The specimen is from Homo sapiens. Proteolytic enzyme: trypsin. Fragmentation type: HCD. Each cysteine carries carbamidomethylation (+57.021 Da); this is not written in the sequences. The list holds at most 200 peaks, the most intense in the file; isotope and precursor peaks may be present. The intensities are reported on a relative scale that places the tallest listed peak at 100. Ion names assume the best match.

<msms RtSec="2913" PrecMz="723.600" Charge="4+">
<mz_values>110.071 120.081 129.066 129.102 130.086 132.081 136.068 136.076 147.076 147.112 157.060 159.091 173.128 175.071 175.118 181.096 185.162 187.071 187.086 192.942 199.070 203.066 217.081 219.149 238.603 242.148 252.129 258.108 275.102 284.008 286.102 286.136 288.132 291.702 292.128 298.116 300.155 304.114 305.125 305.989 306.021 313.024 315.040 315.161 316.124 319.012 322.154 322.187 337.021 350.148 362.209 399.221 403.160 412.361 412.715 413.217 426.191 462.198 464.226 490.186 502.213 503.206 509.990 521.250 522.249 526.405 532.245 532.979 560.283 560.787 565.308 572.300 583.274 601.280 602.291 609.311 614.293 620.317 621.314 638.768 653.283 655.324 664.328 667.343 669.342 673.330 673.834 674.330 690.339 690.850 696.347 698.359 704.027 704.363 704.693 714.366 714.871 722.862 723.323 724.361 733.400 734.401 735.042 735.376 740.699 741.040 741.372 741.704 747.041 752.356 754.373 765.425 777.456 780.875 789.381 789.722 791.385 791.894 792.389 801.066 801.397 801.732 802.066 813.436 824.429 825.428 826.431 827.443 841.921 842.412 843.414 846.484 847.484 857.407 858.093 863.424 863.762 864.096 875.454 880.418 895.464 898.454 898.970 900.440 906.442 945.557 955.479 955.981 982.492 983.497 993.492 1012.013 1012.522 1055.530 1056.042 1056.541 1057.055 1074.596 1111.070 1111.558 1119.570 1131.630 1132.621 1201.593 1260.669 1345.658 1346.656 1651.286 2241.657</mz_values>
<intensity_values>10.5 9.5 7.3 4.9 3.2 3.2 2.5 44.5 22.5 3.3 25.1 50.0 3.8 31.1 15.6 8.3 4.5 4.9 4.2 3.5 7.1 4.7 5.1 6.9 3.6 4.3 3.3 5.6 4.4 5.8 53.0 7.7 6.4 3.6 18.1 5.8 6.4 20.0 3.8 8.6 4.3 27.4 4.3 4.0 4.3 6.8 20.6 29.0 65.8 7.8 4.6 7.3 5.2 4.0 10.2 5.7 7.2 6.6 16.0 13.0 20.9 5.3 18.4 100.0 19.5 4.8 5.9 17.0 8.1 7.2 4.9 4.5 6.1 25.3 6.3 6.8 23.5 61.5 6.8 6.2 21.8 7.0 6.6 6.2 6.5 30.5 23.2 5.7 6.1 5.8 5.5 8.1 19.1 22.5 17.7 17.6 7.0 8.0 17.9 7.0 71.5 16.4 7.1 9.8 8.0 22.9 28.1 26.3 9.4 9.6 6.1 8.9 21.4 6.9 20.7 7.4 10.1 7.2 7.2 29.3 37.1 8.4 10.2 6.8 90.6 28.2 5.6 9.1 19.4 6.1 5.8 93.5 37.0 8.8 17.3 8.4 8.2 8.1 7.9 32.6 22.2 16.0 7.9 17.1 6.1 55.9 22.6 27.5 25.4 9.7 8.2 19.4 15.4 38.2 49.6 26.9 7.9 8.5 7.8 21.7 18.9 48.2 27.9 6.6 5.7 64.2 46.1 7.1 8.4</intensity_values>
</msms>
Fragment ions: 175.118 (y1), 322.187 (y2), 614.293 (y4), 824.429 (y6), 412.715 (y6(2+)), 895.464 (y7), 982.492 (y8), 1119.570 (y9), 560.283 (y9(2+)), 1345.658 (y11), 673.330 (y11(2+)), 791.385 (y13(2+)), 841.921 (y14(2+)), 898.454 (y15(2+)), 955.479 (y16(2+)), 1012.013 (y17(2+)), 1055.530 (y18(2+)), 704.027 (y18(3+)), 801.066 (y20(3+)), 175.071 (b2), 304.114 (b3), 490.186 (b4), 664.328 (y11-H2O(2+)), 1111.070 (y19-NH3(2+)), 157.060 (b2-H2O), 286.102 (b3-H2O), 147.076 (a2), 462.198 (a4), 199.070 (internal-SE-H2O), 217.081 (internal-SE), 292.128 (internal-YQ), 322.154 (internal-WY-CO), 350.148 (internal-WY), 403.160 (internal-SEW), 110.071 (Imm-H), 120.081 (Imm-F), 136.076 (Imm-Y), 159.091 (Imm-W), 413.217 (y6(2+) 13C), 560.787 (y9(2+) 13C), 673.834 (y11(2+) 13C), 674.330 (y11(2+) 13C2), 704.363 (y18(3+) 13C), 704.693 (y18(3+) 13C2), 801.397 (y20(3+) 13C), 801.732 (y20(3+) 13C2), 802.066 (y20(3+) 13C3), 825.428 (y6 13C), 826.431 (y6 13C2), 955.981 (y16(2+) 13C), 983.497 (y8 13C), 1012.522 (y17(2+) 13C), 1346.656 (y11 13C)
Sequence: SSEWYQSLNLTHVPEHSAPIYEFR at M+1
Reliability: 90%
Intensity explained: 42%
Bond coverage: 17 of 23
Source protein: Glucose-induced degradation protein 4 homolog (GID4, Q8IVV7)
Protein's organism: Homo sapiens
Observed mass: 2890.371 Da (M+1 peak)